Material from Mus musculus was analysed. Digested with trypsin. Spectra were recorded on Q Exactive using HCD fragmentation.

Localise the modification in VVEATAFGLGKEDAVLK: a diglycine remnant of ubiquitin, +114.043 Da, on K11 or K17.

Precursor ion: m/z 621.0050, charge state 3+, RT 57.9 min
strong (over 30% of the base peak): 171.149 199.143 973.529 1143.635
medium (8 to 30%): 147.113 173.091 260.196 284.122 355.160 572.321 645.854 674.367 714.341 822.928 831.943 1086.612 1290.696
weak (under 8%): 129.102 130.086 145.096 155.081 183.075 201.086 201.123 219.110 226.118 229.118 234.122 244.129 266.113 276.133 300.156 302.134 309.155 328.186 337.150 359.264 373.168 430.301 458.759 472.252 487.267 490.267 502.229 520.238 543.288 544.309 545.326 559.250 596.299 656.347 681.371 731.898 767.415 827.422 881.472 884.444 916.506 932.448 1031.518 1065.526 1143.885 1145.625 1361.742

The modification is on K11: VVEATAFGLGK(+114.04)EDAVLK. A modification at K11 accounts for y1 at 147.113, y2 at 260.196 and y6 at 674.367, whereas one at K17 does not.

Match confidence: 99%
What each peak is: 129.102 is y1-H2O, 130.086 is y1-NH3, 145.096 is internal AT-CO, 147.113 is y1, 155.081 is internal AT-H2O, 171.149 is a2, 173.091 is internal AT, 183.075 is internal EA-H2O, 199.143 is b2, 201.086 is internal EA, 201.123 is internal VE-CO, 226.118 is internal ATA-H2O, 229.118 is internal VE, 244.129 is internal ATA, 260.196 is y2, 276.133 is internal AFG, 284.122 is internal EAT-H2O, 300.156 is internal VEA, 302.134 is internal EAT, 328.186 is b3, 359.264 is y3, 373.168 is internal EATA, 430.301 is y4, 458.759 is y7^2, 487.267 is y8^2, 545.326 is y5, 572.321 is y10^2, 645.854 is y11^2, 674.367 is y6, 681.371 is y12^2, 731.898 is y13^2, 767.415 is y14^2, 822.928 is y15-H2O^2, 831.943 is y15^2, 881.472 is y16^2, 916.506 is y7, 973.529 is y8, 1086.612 is y9, 1143.635 is y10, 1290.696 is y11, 1361.742 is y12